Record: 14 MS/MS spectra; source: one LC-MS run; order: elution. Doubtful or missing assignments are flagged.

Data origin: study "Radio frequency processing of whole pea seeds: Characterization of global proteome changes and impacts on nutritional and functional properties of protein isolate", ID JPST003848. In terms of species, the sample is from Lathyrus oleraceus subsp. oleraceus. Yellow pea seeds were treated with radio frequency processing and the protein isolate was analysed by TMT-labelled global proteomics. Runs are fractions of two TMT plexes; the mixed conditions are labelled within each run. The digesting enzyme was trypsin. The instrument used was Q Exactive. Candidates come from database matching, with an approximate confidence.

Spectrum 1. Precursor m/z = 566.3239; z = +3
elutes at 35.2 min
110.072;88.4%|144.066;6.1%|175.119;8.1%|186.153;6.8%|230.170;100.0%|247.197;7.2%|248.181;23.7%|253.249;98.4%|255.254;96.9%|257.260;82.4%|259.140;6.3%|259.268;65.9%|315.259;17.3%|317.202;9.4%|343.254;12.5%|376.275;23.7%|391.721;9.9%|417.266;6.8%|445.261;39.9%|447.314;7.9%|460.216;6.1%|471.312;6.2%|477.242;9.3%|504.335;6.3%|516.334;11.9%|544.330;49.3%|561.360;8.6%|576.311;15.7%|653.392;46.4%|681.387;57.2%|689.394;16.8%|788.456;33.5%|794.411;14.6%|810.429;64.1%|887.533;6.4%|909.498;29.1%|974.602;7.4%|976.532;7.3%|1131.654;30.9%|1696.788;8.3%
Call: (tmt)-SQVHEVVLVGGSTR
Confidence in the match: 99%
Bond coverage: 10 of 13; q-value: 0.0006
Ion assignments: 175.119 y1 | 477.242 y5 | 576.311 y6 | 689.394 y7 | 788.456 y8 | 887.533 y9 | 317.202 b1 | 445.261 b2 | 544.330 b3 | 681.387 b4 | 810.429 b5 | 909.498 b6 | 259.140 y2-NH3 | 460.216 y5-NH3 | 417.266 a2 | 516.334 a3 | 653.392 a4 | 110.072 immonium H | 230.170 tag ion

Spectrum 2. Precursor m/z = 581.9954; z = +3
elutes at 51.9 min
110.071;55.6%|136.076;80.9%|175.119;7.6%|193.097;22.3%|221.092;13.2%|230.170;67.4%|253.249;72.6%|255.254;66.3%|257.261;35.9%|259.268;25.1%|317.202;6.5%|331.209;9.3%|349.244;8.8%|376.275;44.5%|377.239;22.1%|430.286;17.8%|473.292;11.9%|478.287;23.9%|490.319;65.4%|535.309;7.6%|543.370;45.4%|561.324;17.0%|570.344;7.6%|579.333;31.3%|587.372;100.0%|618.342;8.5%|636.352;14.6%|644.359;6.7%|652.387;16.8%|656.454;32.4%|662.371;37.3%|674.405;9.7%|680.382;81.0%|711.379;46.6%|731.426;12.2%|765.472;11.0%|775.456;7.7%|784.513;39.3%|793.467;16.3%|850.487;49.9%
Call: (tmt)-FTTTIGYGSPNK(tmt)
Confidence in the match: 99%
Bond coverage: 11 of 11; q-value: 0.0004; Taxon: Pisum sativum
Ion assignments: 376.275 y1 | 490.319 y2 | 587.372 y3 | 674.405 y4 | 731.426 y5 | 377.239 b1 | 478.287 b2 | 579.333 b3 | 680.382 b4 | 793.467 b5 | 850.487 b6 | 473.292 y2-NH3 | 570.344 y3-NH3 | 561.324 b3-H2O | 662.371 b4-H2O | 775.456 b5-H2O | 349.244 a1 | 652.387 a4 | 765.472 a5 | 193.097 GY-CO internal | 221.092 GY internal | 136.076 immonium Y | 230.170 tag ion
Apparently also in the isolation window: (tmt)-SILIQHIPGPEGVR (3+), giving 175.119 y1 | 331.209 y3 | 430.286 b2 | 543.370 b3 | 656.454 b4 | 711.379 y7 | 784.513 b5

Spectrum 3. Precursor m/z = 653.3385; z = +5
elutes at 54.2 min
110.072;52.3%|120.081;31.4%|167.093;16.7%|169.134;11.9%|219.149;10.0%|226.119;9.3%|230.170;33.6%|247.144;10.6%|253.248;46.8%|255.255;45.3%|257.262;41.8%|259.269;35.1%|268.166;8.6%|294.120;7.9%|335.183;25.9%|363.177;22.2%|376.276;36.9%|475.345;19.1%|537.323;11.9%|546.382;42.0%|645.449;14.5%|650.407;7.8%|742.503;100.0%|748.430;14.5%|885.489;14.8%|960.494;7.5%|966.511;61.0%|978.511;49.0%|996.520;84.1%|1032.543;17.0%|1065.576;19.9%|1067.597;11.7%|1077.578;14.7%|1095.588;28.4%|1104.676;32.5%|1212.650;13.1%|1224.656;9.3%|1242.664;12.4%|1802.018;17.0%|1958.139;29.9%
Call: [+229.1629]-GQPVHHFVGTSTFSEYTVVHAGC[+45.9877]VAK[+229.1629]
Confidence in the match: 60%
Ion assignments: 376.276 y1 | 546.382 y3 | 960.494 y7 | 748.430 b5 | 885.489 b6 | 1242.664 y10-NH3 | 110.072 immonium H | 120.081 immonium F | 230.170 tag ion

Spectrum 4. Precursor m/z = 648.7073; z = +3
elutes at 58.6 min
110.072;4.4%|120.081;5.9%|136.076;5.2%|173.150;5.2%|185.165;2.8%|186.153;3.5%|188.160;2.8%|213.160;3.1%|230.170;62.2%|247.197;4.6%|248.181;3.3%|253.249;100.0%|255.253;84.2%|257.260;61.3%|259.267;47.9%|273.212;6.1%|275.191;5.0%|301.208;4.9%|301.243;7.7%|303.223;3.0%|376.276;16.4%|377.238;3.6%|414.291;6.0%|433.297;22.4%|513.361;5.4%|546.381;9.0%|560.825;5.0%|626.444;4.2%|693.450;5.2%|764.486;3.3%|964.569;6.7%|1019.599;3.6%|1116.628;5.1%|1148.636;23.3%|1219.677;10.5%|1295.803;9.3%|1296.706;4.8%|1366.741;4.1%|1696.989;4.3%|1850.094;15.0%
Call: (tmt)-MK(tmt)ETAESYLGK(tmt)
Confidence in the match: 90%
Bond coverage: 5 of 10; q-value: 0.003
Ion assignments: 376.276 y1 | 433.297 y2 | 546.381 y3 | 1019.599 b5 | 1148.636 b6 | 136.076 immonium Y | 230.170 tag ion

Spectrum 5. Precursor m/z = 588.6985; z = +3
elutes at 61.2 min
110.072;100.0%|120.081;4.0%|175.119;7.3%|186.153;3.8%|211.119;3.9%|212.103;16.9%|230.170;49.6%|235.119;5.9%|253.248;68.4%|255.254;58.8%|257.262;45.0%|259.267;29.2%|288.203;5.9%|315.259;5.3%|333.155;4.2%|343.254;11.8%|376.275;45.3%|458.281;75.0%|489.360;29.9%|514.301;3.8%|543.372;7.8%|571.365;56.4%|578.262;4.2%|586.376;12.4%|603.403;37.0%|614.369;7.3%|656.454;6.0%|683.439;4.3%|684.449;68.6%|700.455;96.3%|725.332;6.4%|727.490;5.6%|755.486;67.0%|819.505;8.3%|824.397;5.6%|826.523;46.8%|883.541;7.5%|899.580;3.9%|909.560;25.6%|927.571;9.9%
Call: (tmt)-LDILAATHPNLK(tmt)
Confidence in the match: 99%
Bond coverage: 11 of 11; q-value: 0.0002; Taxon: Pisum sativum
Ion assignments: 376.275 y1 | 489.360 y2 | 603.403 y3 | 700.455 y4 | 343.254 b1 | 458.281 b2 | 571.365 b3 | 684.449 b4 | 755.486 b5 | 826.523 b6 | 927.571 b7 | 586.376 y3-NH3 | 909.560 b7-H2O | 315.259 a1 | 543.372 a3 | 656.454 a4 | 727.490 a5 | 899.580 a7 | 212.103 PN internal | 235.119 HP internal | 110.072 immonium H | 230.170 tag ion

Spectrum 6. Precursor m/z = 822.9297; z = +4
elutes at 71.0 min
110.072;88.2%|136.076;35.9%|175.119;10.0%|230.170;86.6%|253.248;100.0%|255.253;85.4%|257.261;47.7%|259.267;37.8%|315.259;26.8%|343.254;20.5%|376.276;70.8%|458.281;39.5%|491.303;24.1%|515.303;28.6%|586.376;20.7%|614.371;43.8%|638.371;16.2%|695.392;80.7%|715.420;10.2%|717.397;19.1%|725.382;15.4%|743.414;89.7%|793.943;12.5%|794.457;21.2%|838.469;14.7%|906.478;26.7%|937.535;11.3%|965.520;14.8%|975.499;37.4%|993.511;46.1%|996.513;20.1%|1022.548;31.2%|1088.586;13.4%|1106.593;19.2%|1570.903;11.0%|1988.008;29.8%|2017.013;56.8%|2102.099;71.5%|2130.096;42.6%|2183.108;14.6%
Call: [+229.1629]-LDGVEYSLPLNRPPC[+45.9877]SLHGGNVGFDK[+229.1629]
Confidence in the match: 90%
Taxon: Pisum sativum
Ion assignments: 376.276 y1 | 491.303 y2 | 638.371 y3 | 695.392 y4 | 794.457 y5 | 965.520 y7 | 1022.548 y8 | 2183.108 y18 | 343.254 b1 | 458.281 b2 | 515.303 b3 | 614.371 b4 | 743.414 b5 | 906.478 b6 | 993.511 b7 | 1106.593 b8 | 793.943 b12^2 | 2017.013 b16 | 2130.096 b17 | 975.499 b7-H2O | 1088.586 b8-H2O | 315.259 a1 | 586.376 a4 | 715.420 a5 | 2102.099 a17 | 110.072 immonium H | 136.076 immonium Y | 230.170 tag ion

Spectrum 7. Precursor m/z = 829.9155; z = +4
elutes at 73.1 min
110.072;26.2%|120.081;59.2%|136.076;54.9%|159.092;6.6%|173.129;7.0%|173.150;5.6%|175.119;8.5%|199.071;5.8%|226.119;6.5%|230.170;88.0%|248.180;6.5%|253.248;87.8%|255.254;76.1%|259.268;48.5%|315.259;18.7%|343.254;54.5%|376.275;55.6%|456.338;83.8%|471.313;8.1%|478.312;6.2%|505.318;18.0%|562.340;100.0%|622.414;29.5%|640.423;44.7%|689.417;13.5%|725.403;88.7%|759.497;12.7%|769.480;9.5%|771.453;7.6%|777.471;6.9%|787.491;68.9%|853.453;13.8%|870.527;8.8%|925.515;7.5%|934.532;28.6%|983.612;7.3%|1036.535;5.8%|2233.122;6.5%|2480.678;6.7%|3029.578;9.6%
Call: (tmt)-IIPSFM(ox)IQGGDFTHGNGMGGESIYGEK(tmt)
Confidence in the match: 90%
Bond coverage: 10 of 26; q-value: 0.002; Taxon: Pisum sativum
Ion assignments: 376.275 y1 | 505.318 y2 | 562.340 y3 | 725.403 y4 | 925.515 y6 | 343.254 b1 | 456.338 b2 | 640.423 b4 | 787.491 b5 | 934.532 b6 | 622.414 b4-H2O | 769.480 b5-H2O | 870.527 b6-CH4SO | 983.612 b7-CH4SO | 315.259 a1 | 759.497 a5 | 110.072 immonium H | 120.081 immonium F | 136.076 immonium Y | 230.170 tag ion

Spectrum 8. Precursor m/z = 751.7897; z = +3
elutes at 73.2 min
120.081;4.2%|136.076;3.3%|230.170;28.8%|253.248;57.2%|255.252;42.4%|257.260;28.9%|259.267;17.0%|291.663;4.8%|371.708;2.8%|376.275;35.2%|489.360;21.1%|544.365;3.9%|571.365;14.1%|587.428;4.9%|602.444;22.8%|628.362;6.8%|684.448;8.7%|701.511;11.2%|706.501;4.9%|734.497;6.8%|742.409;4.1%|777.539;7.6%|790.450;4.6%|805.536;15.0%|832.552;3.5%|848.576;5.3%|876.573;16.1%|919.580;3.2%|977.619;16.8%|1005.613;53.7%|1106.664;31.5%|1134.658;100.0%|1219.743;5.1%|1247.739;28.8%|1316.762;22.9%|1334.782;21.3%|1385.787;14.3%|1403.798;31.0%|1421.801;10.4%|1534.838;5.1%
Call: (tmt)-K(tmt)FAAEEISSMVLIK(tmt)
Confidence in the match: 99%
Bond coverage: 13 of 13; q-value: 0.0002
Ion assignments: 376.275 y1 | 489.360 y2 | 602.444 y3 | 701.511 y4 | 832.552 y5 | 919.580 y6 | 587.428 b1 | 734.497 b2 | 805.536 b3 | 876.573 b4 | 1005.613 b5 | 1134.658 b6 | 1247.739 b7 | 1334.782 b8 | 1421.801 b9 | 1316.762 b8-H2O | 1403.798 b9-H2O | 1534.838 b10-H2O | 706.501 a2 | 777.539 a3 | 848.576 a4 | 977.619 a5 | 1106.664 a6 | 1219.743 a7 | 120.081 immonium F | 230.170 tag ion

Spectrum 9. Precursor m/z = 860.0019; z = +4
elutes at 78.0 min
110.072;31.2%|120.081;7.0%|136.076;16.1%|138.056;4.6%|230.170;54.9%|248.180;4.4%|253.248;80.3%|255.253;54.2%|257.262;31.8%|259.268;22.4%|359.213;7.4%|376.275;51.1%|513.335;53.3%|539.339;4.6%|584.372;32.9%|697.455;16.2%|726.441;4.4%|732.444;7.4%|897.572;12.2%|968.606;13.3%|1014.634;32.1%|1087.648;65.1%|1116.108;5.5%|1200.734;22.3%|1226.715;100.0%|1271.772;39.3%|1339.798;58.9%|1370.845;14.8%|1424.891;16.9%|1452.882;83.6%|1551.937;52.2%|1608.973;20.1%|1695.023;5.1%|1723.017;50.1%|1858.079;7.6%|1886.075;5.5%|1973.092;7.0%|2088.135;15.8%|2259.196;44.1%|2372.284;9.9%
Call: (tmt)-K(tmt)SGLQDLAVLTGGQLITEDLGHNLEK(tmt)
Confidence in the match: 60%
Ion assignments: 376.275 y1 | 732.444 y4 | 1087.648 b6 | 1200.734 b7 | 1271.772 b8 | 1370.845 b9 | 110.072 immonium H | 230.170 tag ion

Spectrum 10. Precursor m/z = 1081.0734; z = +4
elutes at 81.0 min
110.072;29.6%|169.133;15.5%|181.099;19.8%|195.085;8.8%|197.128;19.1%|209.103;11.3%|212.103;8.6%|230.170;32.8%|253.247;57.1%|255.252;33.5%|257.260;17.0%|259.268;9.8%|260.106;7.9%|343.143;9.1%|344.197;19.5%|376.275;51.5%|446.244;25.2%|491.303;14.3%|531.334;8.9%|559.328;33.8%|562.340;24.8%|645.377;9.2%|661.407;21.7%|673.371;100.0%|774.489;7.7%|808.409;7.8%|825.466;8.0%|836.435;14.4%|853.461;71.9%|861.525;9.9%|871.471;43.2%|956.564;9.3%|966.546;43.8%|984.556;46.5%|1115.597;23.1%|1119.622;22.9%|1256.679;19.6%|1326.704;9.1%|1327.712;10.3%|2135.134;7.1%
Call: (tmt)-DTINPTLMQTLEGTPVFVHAGPFANIAHGNSSIVADK(tmt)
Confidence in the match: 90%
Bond coverage: 16 of 36; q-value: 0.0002; Taxon: Pisum sativum
Ion assignments: 376.275 y1 | 491.303 y2 | 562.340 y3 | 661.407 y4 | 774.489 y5 | 861.525 y6 | 1119.622 y9 | 1256.679 y10 | 1327.712 y11 | 2135.134 y19 | 446.244 b2 | 559.328 b3 | 673.371 b4 | 871.471 b6 | 984.556 b7 | 1115.597 b8 | 853.461 b6-H2O | 966.546 b7-H2O | 531.334 a3 | 645.377 a4 | 956.564 a7 | 169.133 PV-CO internal | 195.085 HG internal | 197.128 PV internal | 209.103 HA internal | 212.103 NP internal | 260.106 MQ internal | 344.197 PVF internal | 110.072 immonium H | 230.170 tag ion

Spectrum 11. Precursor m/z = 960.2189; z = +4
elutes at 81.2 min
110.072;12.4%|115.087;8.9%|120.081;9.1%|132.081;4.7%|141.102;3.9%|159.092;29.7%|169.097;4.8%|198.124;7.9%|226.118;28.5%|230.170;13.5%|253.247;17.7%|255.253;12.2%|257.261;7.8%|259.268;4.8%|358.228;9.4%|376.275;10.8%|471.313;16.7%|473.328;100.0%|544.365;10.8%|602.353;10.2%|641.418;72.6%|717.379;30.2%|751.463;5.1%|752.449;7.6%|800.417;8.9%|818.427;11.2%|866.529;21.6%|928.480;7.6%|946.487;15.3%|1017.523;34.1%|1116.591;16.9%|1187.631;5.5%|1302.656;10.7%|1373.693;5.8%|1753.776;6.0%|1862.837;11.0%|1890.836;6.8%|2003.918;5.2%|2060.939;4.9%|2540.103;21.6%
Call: [+229.1629]-GAIMDTQAVADAC[+45.9877]SSGHIGGYSGDVWFPQPAPK[+229.1629]
Confidence in the match: 90%
Taxon: Pisum sativum
Ion assignments: 376.275 y1 | 473.328 y2 | 544.365 y3 | 641.418 y4 | 866.529 y6 | 358.228 b2 | 471.313 b3 | 602.353 b4 | 717.379 b5 | 818.427 b6 | 946.487 b7 | 1017.523 b8 | 1116.591 b9 | 1187.631 b10 | 1302.656 b11 | 1373.693 b12 | 1753.776 b16 | 1890.836 b17 | 2003.918 b18 | 2060.939 b19 | 2540.103 b24 | 752.449 y5-NH3 | 800.417 b6-H2O | 928.480 b7-H2O | 1862.837 a17 | 141.102 PA-CO internal | 169.097 PA internal | 198.124 PQ-CO internal | 226.118 PQ internal | 110.072 immonium H | 120.081 immonium F | 159.092 immonium W | 230.170 tag ion

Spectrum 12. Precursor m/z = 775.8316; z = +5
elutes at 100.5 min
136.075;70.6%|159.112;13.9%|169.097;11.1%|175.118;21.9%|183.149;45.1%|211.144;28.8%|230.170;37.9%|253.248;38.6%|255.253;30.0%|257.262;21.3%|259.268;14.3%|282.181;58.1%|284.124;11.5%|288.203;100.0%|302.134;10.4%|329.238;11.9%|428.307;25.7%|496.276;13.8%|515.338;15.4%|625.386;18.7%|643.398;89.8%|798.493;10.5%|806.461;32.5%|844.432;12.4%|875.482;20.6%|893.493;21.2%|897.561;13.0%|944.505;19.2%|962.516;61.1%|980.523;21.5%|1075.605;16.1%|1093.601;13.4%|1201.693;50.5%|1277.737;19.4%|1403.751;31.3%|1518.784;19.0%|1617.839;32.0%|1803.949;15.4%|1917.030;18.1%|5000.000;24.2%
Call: (tmt)-VVSQYSSLLAPIAVDSVLSVVDSDK(tmt)PNMVDLR
Confidence in the match: 99%
Bond coverage: 18 of 31; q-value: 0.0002; Taxon: Pisum sativum
Ion assignments: 175.118 y1 | 288.203 y2 | 844.432 y7 | 1201.693 y8 | 1403.751 y10 | 1518.784 y11 | 1617.839 y12 | 1803.949 y14 | 1917.030 y15 | 329.238 b1 | 428.307 b2 | 515.338 b3 | 643.398 b4 | 806.461 b5 | 893.493 b6 | 980.523 b7 | 1093.601 b8 | 1277.737 b10 | 625.386 b4-H2O | 875.482 b6-H2O | 962.516 b7-H2O | 1075.605 b8-H2O | 169.097 AP internal | 183.149 PI-CO internal | 211.144 PI internal | 282.181 LAP internal | 284.124 VDS-H2O internal | 302.134 VDS internal | 496.276 PIAVD internal | 136.075 immonium Y | 230.170 tag ion

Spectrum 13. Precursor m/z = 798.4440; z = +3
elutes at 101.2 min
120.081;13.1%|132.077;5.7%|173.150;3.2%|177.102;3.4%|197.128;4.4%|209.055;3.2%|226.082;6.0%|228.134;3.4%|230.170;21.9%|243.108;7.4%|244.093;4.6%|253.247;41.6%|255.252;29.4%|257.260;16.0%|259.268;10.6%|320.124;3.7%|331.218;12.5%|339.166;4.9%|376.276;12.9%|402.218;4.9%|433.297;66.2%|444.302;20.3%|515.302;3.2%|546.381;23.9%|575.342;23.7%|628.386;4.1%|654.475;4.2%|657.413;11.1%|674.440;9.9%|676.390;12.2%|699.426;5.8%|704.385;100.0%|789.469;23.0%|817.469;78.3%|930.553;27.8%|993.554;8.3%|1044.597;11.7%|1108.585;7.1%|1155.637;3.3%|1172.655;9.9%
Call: (tmt)-TLMELLNQLDGFDQLGK(tmt)
Confidence in the match: 99%
Bond coverage: 15 of 16; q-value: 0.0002
Ion assignments: 376.276 y1 | 433.297 y2 | 546.381 y3 | 674.440 y4 | 789.469 y5 | 993.554 y7 | 1108.585 y8 | 331.218 b1 | 444.302 b2 | 575.342 b3 | 704.385 b4 | 817.469 b5 | 930.553 b6 | 1044.597 b7 | 1172.655 b8 | 657.413 y4-NH3 | 1155.637 b8-NH3 | 676.390 a4 | 228.134 LN internal | 243.108 NQ internal | 244.093 DQ internal | 320.124 DGF internal | 120.081 immonium F | 230.170 tag ion

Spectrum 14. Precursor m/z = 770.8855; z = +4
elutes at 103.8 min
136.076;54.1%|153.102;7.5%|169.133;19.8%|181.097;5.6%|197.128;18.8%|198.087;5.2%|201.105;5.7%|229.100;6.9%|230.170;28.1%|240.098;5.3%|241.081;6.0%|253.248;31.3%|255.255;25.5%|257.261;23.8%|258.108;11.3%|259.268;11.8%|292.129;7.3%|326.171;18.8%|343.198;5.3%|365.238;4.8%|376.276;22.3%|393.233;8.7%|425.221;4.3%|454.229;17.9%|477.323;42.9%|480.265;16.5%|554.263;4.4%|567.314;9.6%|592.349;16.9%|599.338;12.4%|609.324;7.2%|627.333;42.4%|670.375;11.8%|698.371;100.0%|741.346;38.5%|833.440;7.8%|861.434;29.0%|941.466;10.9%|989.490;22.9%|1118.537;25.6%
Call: [+229.1629]-YSFAYQEPMPVEQLVQSLC[+45.9877]DTK[+229.1629]
Confidence in the match: 90%
Ion assignments: 376.276 y1 | 477.323 y2 | 592.349 y3 | 741.346 y4 | 941.466 y6 | 393.233 b1 | 480.265 b2 | 627.333 b3 | 698.371 b4 | 861.434 b5 | 989.490 b6 | 1118.537 b7 | 609.324 b3-H2O | 365.238 a1 | 599.338 a3 | 670.375 a4 | 833.440 a5 | 169.133 PV-CO internal | 197.128 PV internal | 201.105 PM-CO internal | 229.100 PM internal | 240.098 QE-H2O internal | 258.108 QE internal | 292.129 YQ internal | 326.171 PVE internal | 425.221 PMPV internal | 454.229 PVEQ internal | 554.263 PMPVE internal | 567.314 PVEQL internal | 136.076 immonium Y | 230.170 tag ion